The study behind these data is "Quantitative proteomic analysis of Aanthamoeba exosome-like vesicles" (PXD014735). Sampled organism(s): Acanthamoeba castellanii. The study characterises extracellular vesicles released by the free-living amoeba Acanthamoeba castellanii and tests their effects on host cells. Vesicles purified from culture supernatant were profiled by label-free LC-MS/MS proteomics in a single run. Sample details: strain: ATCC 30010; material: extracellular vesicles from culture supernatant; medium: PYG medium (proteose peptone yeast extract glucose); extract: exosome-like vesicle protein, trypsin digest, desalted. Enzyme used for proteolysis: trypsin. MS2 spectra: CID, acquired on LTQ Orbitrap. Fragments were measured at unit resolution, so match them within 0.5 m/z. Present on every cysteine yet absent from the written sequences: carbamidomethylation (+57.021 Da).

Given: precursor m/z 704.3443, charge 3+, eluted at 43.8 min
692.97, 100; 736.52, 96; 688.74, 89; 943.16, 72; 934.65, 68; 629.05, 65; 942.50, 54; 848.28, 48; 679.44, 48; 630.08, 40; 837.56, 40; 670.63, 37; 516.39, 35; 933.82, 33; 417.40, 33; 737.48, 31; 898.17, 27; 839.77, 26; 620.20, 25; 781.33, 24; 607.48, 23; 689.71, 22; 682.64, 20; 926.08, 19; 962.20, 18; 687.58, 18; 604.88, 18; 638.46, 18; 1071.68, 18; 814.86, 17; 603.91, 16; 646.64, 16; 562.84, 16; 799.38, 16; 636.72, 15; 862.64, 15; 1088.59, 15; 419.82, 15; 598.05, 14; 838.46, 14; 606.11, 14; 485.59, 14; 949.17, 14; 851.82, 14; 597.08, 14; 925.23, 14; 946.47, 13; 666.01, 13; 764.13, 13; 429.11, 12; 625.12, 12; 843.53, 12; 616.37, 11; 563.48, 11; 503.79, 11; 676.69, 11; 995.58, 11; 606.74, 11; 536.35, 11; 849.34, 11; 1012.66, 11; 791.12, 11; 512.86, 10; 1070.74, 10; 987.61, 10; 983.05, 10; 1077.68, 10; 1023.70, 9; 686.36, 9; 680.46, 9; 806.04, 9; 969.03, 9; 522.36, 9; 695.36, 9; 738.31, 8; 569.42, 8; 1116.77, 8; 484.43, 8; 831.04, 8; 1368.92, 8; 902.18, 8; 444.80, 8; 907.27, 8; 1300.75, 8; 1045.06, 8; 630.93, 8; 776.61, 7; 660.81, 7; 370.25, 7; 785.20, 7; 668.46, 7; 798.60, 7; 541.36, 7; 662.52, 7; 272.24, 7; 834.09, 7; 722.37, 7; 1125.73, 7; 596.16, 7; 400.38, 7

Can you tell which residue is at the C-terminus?
It is arginine (R).

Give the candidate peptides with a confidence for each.
NIAANTESSVTWTGYVQNR, secure

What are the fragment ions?
736.52 = y6, 688.74 = b13++, 629.05 = b12-H2O++, 942.50 = y17++, 848.28 = b16++, 679.44 = y5, 837.56 = y7, 516.39 = y4, 417.40 = y3, 737.48 = y6 isotope, 562.84 = y9++, 1088.59 = b11, 838.46 = y7 isotope, 764.13 = y13++, 987.61 = b10, 1023.70 = y8, 680.46 = y5 isotope, 969.03 = b18++, 484.43 = b5, 444.80 = b9++, 907.27 = y16++, 370.25 = b4, 798.60 = b15++, 662.52 = y5-NH3, 272.24 = y2-NH3, 400.38 = y3-NH3